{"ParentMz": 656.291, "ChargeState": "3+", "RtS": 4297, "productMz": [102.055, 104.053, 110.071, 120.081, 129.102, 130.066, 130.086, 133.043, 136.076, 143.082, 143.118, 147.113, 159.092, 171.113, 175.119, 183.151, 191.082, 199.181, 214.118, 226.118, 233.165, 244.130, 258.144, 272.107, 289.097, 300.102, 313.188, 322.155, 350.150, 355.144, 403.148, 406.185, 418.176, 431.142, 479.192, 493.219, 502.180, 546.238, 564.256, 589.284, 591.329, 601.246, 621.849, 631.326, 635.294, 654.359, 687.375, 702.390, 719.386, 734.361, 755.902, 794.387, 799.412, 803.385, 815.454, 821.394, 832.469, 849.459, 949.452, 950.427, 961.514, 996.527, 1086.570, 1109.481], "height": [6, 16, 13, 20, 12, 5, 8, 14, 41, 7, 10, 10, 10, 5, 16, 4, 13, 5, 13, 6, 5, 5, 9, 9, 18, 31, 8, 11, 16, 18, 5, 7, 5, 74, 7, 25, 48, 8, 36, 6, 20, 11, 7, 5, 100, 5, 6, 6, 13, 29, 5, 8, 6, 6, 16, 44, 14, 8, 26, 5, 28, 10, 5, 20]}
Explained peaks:
y1 +R	175.119
y3 +C(+57.02)A	406.185
y4 +S	493.219
y5 +A	564.256
y6 +A	635.294
y7 +V	734.361
y8 +S	821.394
y9 +Q	949.452
y10 +C(+57.02)	1109.481
b3 +C(+39.99)GV	300.102
b4 +M	431.142
b5 +A	502.180
b6 +V	601.246
y8-H2O	803.385
a3	272.107
a4	403.148
internal-AA	143.082
internal-AV-CO	143.118
internal-AV	171.113
internal-VSG-H2O	226.118
internal-VSG	244.130
internal-AVS	258.144
internal-C(+57.02)Q	289.097
internal-SGLC(+57.02)	418.176
imm M	104.053
imm C(cam)	133.043
Sequence: C(+39.99)GVMAVSGLC(+57.02)QSVAASC(+57.02)AR (70%)
Measured neutral mass: 1965.851 Da

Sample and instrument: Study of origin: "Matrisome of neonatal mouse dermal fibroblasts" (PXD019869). This sample is of Mus musculus origin. Conditions of this sample: material: extracellular matrix deposited by neonatal dermal fibroblasts; genotype: wild type; extract: decellularized matrix, urea solubilized, deglycosylated, Lys-C/trypsin digest. The protease here was trypsin. Instrument used: LTQ Orbitrap Velos.